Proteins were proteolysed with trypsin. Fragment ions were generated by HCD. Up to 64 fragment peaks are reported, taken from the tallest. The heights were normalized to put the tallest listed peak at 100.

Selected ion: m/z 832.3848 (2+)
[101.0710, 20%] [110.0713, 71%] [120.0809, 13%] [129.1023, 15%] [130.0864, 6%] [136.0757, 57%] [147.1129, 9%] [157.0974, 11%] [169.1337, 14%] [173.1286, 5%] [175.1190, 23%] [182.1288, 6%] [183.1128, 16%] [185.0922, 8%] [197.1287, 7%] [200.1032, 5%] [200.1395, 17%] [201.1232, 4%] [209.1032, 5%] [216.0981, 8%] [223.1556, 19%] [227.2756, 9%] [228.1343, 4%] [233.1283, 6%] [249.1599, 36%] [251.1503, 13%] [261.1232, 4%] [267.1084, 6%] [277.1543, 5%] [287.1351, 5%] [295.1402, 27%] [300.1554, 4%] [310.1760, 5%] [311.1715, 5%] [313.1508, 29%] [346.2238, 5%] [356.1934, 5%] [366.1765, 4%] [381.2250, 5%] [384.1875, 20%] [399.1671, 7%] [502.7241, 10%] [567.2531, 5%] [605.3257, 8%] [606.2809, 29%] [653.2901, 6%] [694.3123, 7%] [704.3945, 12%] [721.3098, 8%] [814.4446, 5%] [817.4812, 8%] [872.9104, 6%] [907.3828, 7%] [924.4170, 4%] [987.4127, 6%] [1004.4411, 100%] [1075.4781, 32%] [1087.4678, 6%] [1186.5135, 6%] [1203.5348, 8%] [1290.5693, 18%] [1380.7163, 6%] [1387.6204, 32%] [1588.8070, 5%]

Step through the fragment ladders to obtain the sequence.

Given a precursor m/z of 832.3848 and a charge of 2+, the neutral mass equals 1662.755 Da.

Beginning at water plus a proton (19.018), read the y ions from the C-terminus:
y1 175.1190: +156.1012 = R
y(n) 606.2809: +431.1619 = unidentified residues
y(n) 721.3098: +115.0289 = D
y(n) 907.3828: +186.0730 = W
y(n) 1004.4411: +97.0583 = P
y(n) 1075.4781: +71.0370 = A
y(n) 1203.5348: +128.0567 = Q
y(n) 1290.5693: +87.0345 = S
y(n) 1387.6204: +97.0511 = P
MH+ - last y ion: 276.14 = a gap that could be L/I + Y

Reading, N- to C-terminus: <gap 276.14>PSQAPWD<gap 431.1619>R (unresolved stretches are given as masses).

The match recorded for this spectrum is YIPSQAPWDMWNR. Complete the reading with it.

YI accounts for the 276.14 gap (calc. 276.147).
MWN accounts for the 431.1619 gap (calc. 431.163).
Whole peptide: calculated 1662.761 Da, measured 1662.755.

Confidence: very likely
Assignments: Imm-Q = 101.0710, Imm-Y = 136.0757, PS-28 internal = 157.0974, y_1 = 175.1190, PS internal = 185.0922, QA internal = 200.1032, SQ internal = 216.0981, a_2 = 249.1599, b_2 = 277.1543, SQA internal = 287.1351, PSQ-18 internal = 295.1402, PSQ internal = 313.1508, b_3-18 = 356.1934, PSQA internal = 384.1875, PWD internal = 399.1671, y_7^2 = 502.7241, y_4 = 606.2809, y_11^2 = 694.3123, y_5 = 721.3098, y_6 = 907.3828, y_7-17 = 987.4127, y_7 = 1004.4411, y_8 = 1075.4781, y_9-17 = 1186.5135, y_9 = 1203.5348, y_10 = 1290.5693, y_11 = 1387.6204